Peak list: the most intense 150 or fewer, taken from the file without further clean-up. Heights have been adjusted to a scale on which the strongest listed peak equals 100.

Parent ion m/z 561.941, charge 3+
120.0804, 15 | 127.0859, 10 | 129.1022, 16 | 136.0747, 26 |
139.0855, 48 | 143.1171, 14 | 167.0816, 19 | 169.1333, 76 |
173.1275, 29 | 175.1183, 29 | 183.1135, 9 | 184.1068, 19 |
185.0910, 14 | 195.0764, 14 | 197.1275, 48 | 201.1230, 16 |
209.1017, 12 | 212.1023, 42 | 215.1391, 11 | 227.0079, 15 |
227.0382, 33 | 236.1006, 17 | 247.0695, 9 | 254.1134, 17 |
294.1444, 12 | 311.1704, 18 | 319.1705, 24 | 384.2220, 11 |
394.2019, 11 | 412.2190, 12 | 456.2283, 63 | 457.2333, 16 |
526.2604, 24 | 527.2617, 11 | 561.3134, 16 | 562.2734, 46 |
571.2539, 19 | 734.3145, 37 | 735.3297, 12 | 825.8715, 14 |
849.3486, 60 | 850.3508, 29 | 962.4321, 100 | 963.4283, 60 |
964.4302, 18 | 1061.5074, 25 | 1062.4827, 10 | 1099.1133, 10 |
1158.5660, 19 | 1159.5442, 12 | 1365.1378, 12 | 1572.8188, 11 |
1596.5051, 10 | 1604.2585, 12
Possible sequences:
- [Carbamidomethyl]-GPSLNPVLDYDHGSR [65%]
Observed mass: 1682.801 Da
Assignments: 136.0747 is imm. Y, 167.0816 is internal PS-H2O, 169.1333 is internal PV-CO, 173.1275 is internal SL-CO, 175.1183 is y1+, 183.1135 is internal SL-H2O, 184.1068 is a2+, 185.0910 is internal PS, 197.1275 is internal PV, 201.1230 is internal SL, 212.1023 is b2+, 311.1704 is internal NPV, 319.1705 is y3+, 384.2220 is a4+, 394.2019 is b4-H2O+, 412.2190 is b4+, 456.2283 is y4+, 457.2333 is y4+ isotope, 526.2604 is b5+, 527.2617 is b5+ isotope, 571.2539 is y5+, 734.3145 is y6+, 849.3486 is y7+, 850.3508 is y7+ isotope, 962.4321 is y8+, 963.4283 is y8+ isotope, 964.4302 is y8+ 2nd isotope, 1061.5074 is y9+, 1158.5660 is y10+

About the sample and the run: Origin (species): Homo sapiens. Sample details: strain: HepG2-NTCP-K7; material: cell extract; time: 5 min; extract: streptavidin bead pull-down, urea elution. Proteins were cut into peptides with trypsin. MS instrument: Orbitrap Exploris 480 | fragmentation: HCD.